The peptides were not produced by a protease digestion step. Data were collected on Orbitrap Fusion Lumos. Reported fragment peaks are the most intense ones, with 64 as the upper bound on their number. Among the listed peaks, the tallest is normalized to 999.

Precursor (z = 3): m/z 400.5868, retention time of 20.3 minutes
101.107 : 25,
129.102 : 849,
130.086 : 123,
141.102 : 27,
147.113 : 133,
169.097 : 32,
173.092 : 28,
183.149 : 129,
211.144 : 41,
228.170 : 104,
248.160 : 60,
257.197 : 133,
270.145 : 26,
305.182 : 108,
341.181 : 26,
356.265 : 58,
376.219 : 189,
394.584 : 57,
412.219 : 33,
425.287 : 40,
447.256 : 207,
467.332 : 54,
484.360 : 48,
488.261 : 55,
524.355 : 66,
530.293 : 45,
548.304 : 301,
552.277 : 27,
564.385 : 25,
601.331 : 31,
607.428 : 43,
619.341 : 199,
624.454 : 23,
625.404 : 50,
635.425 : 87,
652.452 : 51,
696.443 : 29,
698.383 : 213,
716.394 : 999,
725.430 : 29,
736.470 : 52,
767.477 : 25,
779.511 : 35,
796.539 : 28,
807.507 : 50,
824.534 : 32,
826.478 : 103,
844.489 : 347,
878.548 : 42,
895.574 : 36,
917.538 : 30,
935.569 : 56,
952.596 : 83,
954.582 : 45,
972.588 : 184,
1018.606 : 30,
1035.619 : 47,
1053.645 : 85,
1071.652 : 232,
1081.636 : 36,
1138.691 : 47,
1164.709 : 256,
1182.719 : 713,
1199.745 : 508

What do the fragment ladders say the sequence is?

Precursor m/z = 400.5868, charge = 3+, neutral mass = 1198.739 Da.

y ions read from the C-terminal end; the starting point is water plus a proton (19.018):
y1 147.113: +128.095 = K
y2 248.160: +101.047 = T
y3 305.182: +57.022 = G
y4 376.219: +71.037 = A
y5 447.256: +71.037 = A
y6 548.304: +101.048 = T
y7 619.341: +71.037 = A
y8 716.394: +97.053 = P
y9 844.489: +128.095 = K
y10 972.588: +128.099 = K
y11 1071.652: +99.064 = V
MH+ exceeds the last y ion by 128.09, corresponding to K

b ladder, starting at 1.007 for a proton, read from the N-terminus:
b2 228.170: +227.163 = a gap that could be K + V
b3 356.265: +128.095 = K
b4 484.360: +128.095 = K
b6 652.452: +168.092 = a gap that could be A + P
b8 824.534: +172.082 = a gap that could be A + T
b9 895.574: +71.040 = A
b10 952.596: +57.022 = G
b11 1053.645: +101.049 = T
Step from the final b ion to the whole peptide (MH+ - H2O): 128.09 = K

The peptide KVKKPATAAGTK is the match, with a theoretical mass of 1198.740 Da.

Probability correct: 99%
What each peak is:
a1: 101.107
y1-H2O: 129.102
y1-NH3: 130.086
internal PA-CO: 141.102
y1: 147.113
internal PA: 169.097
internal AT: 173.092
b2-NH3: 211.144
b2: 228.170
y2: 248.160
internal KK: 257.197
internal PAT: 270.145
y3: 305.182
internal PATA: 341.181
b3: 356.265
y4: 376.219
precursor-H2O^3: 394.584
internal PATAA: 412.219
internal KKPA: 425.287
y5: 447.256
b4-NH3: 467.332
b4: 484.360
y6-H2O: 530.293
y6: 548.304
b5-NH3: 564.385
y7-H2O: 601.331
y7: 619.341
a6: 624.454
b6-NH3: 635.425
b6: 652.452
y8-H2O: 698.383
y8: 716.394
b7-NH3: 736.470
a8: 796.539
b8-NH3: 807.507
b8: 824.534
y9-H2O: 826.478
y9: 844.489
b9-NH3: 878.548
b9: 895.574
b10-NH3: 935.569
b10: 952.596
y10: 972.588
b11: 1053.645
y11: 1071.652
precursor: 1199.745